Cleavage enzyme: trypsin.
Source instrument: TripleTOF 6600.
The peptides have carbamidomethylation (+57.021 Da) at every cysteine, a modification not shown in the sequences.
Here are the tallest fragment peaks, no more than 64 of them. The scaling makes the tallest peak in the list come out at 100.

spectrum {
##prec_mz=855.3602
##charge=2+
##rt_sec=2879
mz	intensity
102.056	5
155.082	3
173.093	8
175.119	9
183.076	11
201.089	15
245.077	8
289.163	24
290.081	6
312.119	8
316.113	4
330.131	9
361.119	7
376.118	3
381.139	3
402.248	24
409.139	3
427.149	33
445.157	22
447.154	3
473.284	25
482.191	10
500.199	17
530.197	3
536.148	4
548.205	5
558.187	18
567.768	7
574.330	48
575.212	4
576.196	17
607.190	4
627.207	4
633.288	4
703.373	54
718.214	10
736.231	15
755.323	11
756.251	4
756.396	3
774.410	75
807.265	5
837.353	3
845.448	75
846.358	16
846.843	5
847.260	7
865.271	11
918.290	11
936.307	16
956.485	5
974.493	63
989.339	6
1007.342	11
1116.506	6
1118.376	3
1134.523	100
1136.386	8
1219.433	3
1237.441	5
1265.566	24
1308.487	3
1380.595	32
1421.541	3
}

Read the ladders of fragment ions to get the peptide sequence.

The precursor at m/z 855.3602, charge 2+, has a neutral mass of 1708.706 Da.

y ladder, starting at 19.018 for water plus a proton, read from the C-terminus:
y1 175.119: +156.101 = R
y2 289.163: +114.044 = N
y3 402.248: +113.085 = L/I
y4 473.284: +71.036 = A
y5 574.330: +101.046 = T
y6 703.373: +129.043 = E
y7 774.410: +71.037 = A
y8 845.448: +71.038 = A
y9 974.493: +129.045 = E
y10 1134.523: +160.030 = C(+57.02)
y11 1265.566: +131.043 = M
y12 1380.595: +115.029 = D
Gap between the last y ion and the whole peptide (MH+): 329.12 = a stretch of undetermined residues

We read the b series from the N-terminus, starting from a proton (1.007):
b2 201.089: +200.082 = a gap that fits A + E (order open)
b3 330.131: +129.042 = E
b4 445.157: +115.026 = D
b5 576.196: +131.039 = M
b6 736.231: +160.035 = C(+57.02)
b7 865.271: +129.040 = E
b8 936.307: +71.036 = A
b9 1007.342: +71.035 = A
b10 1136.386: +129.044 = E
b11 1237.441: +101.055 = T
b12 1308.487: +71.046 = A
Step from the last b ion to MH+ less water: 383.22 = a stretch of undetermined residues

Putting the steps together: [gap 200.082]EDMCEAAETALNR. This is not a full sequence. L = Leu or Ile.

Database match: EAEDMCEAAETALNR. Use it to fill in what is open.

200.082: EA, 200.080 by calculation
Its calculated mass is 1708.703 Da, and the precursor gives 1708.706.

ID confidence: high, 99%
Fragment ions: y1+ 175.119, y2+ 289.163, y3+ 402.248, y4+ 473.284, y5+ 574.330, y6+ 703.373, y7+ 774.410, y8+ 845.448, y9+ 974.493, y10+ 1134.523, y10++ 567.768, y11+ 1265.566, y11++ 633.288, y12+ 1380.595, y13++ 755.323, b2+ 201.089, b3+ 330.131, b4+ 445.157, b5+ 576.196, b6+ 736.231, b7+ 865.271, b8+ 936.307, b9+ 1007.342, b10+ 1136.386, b11+ 1237.441, b12+ 1308.487, b13+ 1421.541, y7-H2O+ 756.396, y9-H2O+ 956.485, y10-H2O+ 1116.506, b2-H2O+ 183.076, b3-H2O+ 312.119, b4-H2O+ 427.149, b5-H2O+ 558.187, b6-H2O+ 718.214, b7-H2O+ 847.260, b8-H2O+ 918.290, b9-H2O+ 989.339, b10-H2O+ 1118.376, b11-H2O+ 1219.433, a1+ 102.056, a2+ 173.093, a5+ 548.205, precursor-H2O++ 846.358, precursor-NH3++ 846.843, int ED 245.077, int CE 290.081, int AED 316.113, int CEA 361.119, int EDM 376.118, int AEDM 447.154, int EDMC 536.148